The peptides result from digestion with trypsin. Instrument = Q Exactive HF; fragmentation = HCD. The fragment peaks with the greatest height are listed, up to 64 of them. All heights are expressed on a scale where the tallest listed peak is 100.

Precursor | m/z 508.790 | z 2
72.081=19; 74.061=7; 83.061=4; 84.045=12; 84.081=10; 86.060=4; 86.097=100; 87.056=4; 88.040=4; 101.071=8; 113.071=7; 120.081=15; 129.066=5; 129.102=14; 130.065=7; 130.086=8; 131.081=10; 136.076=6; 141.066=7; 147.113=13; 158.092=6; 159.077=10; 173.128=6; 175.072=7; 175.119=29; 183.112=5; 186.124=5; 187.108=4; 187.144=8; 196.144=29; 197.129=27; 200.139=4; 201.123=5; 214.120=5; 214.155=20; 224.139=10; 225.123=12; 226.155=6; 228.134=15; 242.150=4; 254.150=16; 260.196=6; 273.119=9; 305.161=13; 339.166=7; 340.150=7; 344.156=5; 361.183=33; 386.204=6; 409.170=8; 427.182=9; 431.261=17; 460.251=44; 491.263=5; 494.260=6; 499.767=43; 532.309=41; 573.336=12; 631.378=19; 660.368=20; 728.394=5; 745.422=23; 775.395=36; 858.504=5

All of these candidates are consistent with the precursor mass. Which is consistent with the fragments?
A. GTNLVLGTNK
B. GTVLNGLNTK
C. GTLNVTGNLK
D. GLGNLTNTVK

Which one? C, GTLNVTGNLK.

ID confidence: confident
Annotated peaks:
72.081 immonium V
74.061 immonium T
84.081 immonium K-NH3
86.097 immonium L/I
87.056 immonium N
129.102 y1-H2O+
130.086 y1-NH3+
131.081 a2+
141.066 b2-H2O+
147.113 y1+
159.077 b2+
254.150 b3-H2O+
260.196 y2+
273.119 int TGN
386.204 b4+
431.261 y4+
532.309 y5+
631.378 y6+
728.394 y7-NH3+
745.422 y7+
858.504 y8+